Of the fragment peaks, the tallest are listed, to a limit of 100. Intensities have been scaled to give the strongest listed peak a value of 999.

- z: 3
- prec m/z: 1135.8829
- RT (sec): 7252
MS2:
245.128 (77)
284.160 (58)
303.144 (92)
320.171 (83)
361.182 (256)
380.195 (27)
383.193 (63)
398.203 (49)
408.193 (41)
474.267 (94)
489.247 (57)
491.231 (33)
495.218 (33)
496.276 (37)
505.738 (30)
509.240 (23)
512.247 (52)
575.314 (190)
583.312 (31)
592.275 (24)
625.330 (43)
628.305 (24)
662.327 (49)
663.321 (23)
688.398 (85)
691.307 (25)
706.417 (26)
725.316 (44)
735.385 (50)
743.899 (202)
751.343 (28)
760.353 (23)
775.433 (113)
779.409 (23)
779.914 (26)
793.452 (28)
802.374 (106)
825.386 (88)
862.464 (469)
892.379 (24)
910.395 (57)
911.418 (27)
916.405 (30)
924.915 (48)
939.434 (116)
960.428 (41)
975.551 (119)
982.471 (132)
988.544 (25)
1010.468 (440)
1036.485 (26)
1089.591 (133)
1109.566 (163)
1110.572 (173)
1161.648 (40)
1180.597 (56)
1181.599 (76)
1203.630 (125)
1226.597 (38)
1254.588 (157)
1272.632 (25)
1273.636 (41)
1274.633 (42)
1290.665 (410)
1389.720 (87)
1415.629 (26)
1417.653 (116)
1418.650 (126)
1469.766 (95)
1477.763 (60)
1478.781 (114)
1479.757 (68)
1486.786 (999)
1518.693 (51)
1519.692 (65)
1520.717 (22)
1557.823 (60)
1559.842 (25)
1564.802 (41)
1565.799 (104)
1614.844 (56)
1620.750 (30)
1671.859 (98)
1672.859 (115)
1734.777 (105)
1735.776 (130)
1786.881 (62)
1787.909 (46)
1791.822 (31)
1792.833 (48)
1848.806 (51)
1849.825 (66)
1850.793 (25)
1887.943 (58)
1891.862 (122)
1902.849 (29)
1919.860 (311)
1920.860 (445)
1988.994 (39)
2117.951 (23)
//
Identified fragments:
  245.13 internal-PF
  284.16 internal-PVS
  303.14 b(2)-NH3
  320.17 b(2)
  361.18 y(3)
  398.20 internal-PVSN
  408.19 internal-PFY
  474.27 y(4)
  505.74 b(9)²⁺
  509.24 internal-PFYT
  512.25 internal-PVSNN
  575.31 y(5)
  625.33 internal-PVSNNI
  662.33 b(6)
  688.40 y(6)
  725.32 internal-PFYTTN(+0.98)
  735.39 y(14)-NH3²⁺
  743.90 y(14)²⁺
  751.34 b(13)-NH3²⁺
  775.43 y(7)
  779.41 y(15)²⁺
  779.91 y(15)²⁺ isotope
  825.39 b(7)
  862.46 y(8)
  916.41 b(17)-NH3²⁺
  924.92 b(17)²⁺
  939.43 b(8)
  960.43 b(18)²⁺
  975.55 y(9)
  982.47 a(9)
  1010.47 b(9)
  1089.59 y(10)
  1203.63 y(11)
  1226.60 a(11)
  1254.59 b(11)
  1273.64 y(12)-NH3
  1274.63 y(12)-NH3 isotope
  1290.67 y(12)
  1389.72 y(13)
  1417.65 b(12)
  1418.65 b(12) isotope
  1469.77 y(14)-NH3
  1486.79 y(14)
  1518.69 b(13)
  1519.69 b(13) isotope
  1557.82 y(15)
  1614.84 y(16)
  1671.86 y(17)
  1672.86 y(17) isotope
  1734.78 b(15)
  1735.78 b(15) isotope
  1786.88 y(18)
  1791.82 b(16)
  1792.83 b(16) isotope
  1848.81 b(17)
  1849.83 b(17) isotope
  1887.94 y(19)
  1891.86 a(18)
  1902.85 b(18)-NH3
  1919.86 b(18)
  1920.86 b(18) isotope
  1988.99 y(20)
Suggested sequence: YRPSSAYNAPFYTTN(+0.98)GGAPVSNNISSLTIGER - 95%
Calculated mass: 3404.6273 Da
Mass error: -0.1 ppm
Explained intensity: 80%
Precursor neutral mass: 3404.627 Da
Stretches of unproven order: Y1-R2, P3-A6, P10-F11, G30-R32

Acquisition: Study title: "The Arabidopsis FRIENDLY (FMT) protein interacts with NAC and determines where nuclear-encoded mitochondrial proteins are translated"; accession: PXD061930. Species sampled: Arabidopsis thaliana. Proteolysis: trypsin. Run on Q Exactive Plus.